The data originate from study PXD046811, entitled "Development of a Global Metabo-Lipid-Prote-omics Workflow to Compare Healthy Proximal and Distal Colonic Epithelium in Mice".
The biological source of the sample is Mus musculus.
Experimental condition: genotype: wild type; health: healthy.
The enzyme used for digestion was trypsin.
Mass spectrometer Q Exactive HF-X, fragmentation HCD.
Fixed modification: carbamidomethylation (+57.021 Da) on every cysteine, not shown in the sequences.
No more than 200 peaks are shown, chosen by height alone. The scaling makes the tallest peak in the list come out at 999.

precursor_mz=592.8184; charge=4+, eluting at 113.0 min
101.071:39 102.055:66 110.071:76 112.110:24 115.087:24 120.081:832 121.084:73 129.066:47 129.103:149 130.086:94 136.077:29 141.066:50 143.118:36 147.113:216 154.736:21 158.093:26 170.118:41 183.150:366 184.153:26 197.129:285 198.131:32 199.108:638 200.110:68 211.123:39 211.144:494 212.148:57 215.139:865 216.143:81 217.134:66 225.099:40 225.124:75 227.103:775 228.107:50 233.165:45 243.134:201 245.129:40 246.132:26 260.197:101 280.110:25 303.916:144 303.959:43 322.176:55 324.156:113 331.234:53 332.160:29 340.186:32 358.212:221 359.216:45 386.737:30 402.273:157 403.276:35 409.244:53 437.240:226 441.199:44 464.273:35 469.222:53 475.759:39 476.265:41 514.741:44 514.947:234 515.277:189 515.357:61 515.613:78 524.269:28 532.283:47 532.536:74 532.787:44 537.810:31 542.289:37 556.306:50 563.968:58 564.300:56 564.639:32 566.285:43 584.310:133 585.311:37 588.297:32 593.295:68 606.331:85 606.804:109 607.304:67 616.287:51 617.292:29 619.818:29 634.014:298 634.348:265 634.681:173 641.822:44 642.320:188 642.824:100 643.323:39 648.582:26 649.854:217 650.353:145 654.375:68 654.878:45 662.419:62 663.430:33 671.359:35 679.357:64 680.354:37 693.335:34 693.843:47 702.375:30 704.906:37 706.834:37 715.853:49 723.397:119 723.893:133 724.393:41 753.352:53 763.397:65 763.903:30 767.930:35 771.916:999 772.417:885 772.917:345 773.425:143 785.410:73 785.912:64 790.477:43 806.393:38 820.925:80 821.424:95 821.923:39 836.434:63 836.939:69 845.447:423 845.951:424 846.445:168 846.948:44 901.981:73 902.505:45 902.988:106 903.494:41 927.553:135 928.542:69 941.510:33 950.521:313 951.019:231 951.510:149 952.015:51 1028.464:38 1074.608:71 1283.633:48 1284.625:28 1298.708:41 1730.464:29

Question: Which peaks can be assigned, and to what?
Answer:
101.07,Q immonium
102.06,a1
110.07,H immonium
120.08,F immonium
121.08,F immonium iso1
129.10,y1-H2O
130.09,y1-NH3
147.11,y1
183.15,int(LP-CO)
184.15,int(LP-CO) iso1
199.11,int(PE-CO)
200.11,int(PE-CO) iso1
211.14,int(LP)
212.15,int(LP) iso1
215.14,a2
216.14,a2 iso1
217.13,int(FP-CO)
225.10,int(SH)
225.12,b2-H2O
227.10,int(PE)
228.11,int(PE) iso1
243.13,b2
245.13,int(FP)
260.20,y2
322.18,b3-H2O
324.16,int(PEP)
331.23,y3
332.16,int(PFS)
340.19,b3
358.21,int(PLF)
359.22,int(PLF) iso1
402.27,y4
403.28,y4 iso1
437.24,int(LPEP)
464.27,y8^2+
469.22,b4
514.95,y13^3+
515.28,y13^3+ iso1
515.36,y5
515.61,y13^3+ iso2
532.28,y18^4+
532.54,y18^4+ iso1
532.79,y18^4+ iso2
537.81,y9^2+
563.97,y14^3+
564.30,y14^3+ iso1
564.64,y14^3+ iso2
566.29,b5
584.31,int(PEPLF)
585.31,int(PEPLF) iso1
606.33,y10^2+
616.29,int(PFSHF)
617.29,int(PFSHF) iso1
634.01,y16^3+
634.35,y16^3+ iso1
634.68,y16^3+ iso2
649.85,y11^2+
650.35,y11^2+ iso1
662.42,y6
679.36,b6
680.35,b6 iso1
723.40,y12^2+
723.89,y12^2+ iso1
724.39,y12^2+ iso2
753.35,int(PFSHFH)
763.40,y13-NH3^2+
763.90,y13-NH3^2+ iso1
771.92,y13^2+
772.42,y13^2+ iso1
772.92,y13^2+ iso2
773.43,y13^2+ iso3
790.48,y7
836.43,y14-H2O^2+
836.94,y14-H2O^2+ iso1
845.45,y14^2+
845.95,y14^2+ iso1
846.45,y14^2+ iso2
846.95,y14^2+ iso3
901.98,y15^2+
927.55,y8
941.51,y16-H2O^2+
950.52,y16^2+
951.02,y16^2+ iso1
1074.61,y9
1298.71,y11

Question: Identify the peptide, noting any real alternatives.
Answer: ELPEPLFPFSHFHQFIAAIK
ID confidence: 0.99